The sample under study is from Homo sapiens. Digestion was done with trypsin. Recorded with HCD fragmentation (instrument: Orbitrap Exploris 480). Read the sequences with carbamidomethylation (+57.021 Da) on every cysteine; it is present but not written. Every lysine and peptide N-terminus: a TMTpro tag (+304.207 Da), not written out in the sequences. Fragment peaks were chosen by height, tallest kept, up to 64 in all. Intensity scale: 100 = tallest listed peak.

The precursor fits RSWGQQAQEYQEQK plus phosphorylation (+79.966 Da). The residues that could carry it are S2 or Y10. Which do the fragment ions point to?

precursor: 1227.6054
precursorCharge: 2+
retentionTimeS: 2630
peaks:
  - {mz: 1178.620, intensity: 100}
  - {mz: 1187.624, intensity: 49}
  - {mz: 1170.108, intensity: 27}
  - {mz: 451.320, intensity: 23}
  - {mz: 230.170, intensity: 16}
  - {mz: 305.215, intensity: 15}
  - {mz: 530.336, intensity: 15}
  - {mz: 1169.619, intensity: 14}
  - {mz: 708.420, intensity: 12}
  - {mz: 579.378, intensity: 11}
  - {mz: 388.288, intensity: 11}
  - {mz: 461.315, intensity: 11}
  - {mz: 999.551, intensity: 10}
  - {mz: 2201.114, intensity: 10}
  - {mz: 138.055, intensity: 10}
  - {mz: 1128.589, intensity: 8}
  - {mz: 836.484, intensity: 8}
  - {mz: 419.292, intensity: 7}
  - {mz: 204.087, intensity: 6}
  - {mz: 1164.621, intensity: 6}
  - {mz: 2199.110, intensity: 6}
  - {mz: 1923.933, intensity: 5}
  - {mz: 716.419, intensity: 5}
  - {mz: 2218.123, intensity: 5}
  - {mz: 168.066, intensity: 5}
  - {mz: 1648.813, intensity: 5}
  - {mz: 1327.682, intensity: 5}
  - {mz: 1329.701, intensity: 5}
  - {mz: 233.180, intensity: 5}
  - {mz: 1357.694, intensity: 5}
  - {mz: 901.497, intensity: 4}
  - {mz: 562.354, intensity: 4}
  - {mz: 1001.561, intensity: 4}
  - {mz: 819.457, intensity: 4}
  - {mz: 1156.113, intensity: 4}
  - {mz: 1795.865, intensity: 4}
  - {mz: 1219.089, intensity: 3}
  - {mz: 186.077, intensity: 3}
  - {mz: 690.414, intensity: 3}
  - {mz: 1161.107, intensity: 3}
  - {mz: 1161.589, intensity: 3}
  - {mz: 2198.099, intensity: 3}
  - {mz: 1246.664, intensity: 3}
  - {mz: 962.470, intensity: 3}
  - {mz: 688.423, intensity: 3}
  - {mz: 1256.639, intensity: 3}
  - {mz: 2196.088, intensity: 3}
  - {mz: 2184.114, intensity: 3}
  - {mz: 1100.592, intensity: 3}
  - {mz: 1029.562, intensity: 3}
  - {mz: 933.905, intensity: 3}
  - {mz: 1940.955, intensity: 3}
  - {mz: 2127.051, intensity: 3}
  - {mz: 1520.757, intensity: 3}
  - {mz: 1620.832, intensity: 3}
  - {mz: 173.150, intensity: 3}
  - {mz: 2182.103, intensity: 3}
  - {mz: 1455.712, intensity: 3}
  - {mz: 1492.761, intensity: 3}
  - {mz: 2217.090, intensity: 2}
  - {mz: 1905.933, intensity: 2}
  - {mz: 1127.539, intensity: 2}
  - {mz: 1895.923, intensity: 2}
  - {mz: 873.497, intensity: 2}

The site turns out to be S2: RS[+79.9663]WGQQAQEYQEQK. Ion(s) y5 at 999.551, y6 at 1128.589 and y8 at 1327.682: match for S2, no match for Y10.

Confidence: 0.99
Identified fragments: whole tag at 305.215, y1 at 451.320, b1 at 461.315, b2-98 at 530.336, y2-17 at 562.354, y2 at 579.378, y3-18 at 690.414, y3 at 708.420, b3-98 at 716.419, y4-17 at 819.457, y4 at 836.484, b5-98 at 901.497, y5 at 999.551, b6-98 at 1029.562, b7-98 at 1100.592, b6 at 1127.539, y6 at 1128.589, prec-98^2 at 1178.620, prec-17^2 at 1219.089, y7 at 1256.639, y8 at 1327.682, b9-98 at 1357.694, y9 at 1455.712, b10-98 at 1520.757, b11-98 at 1648.813, y13-98 at 1895.923, b13-98 at 1905.933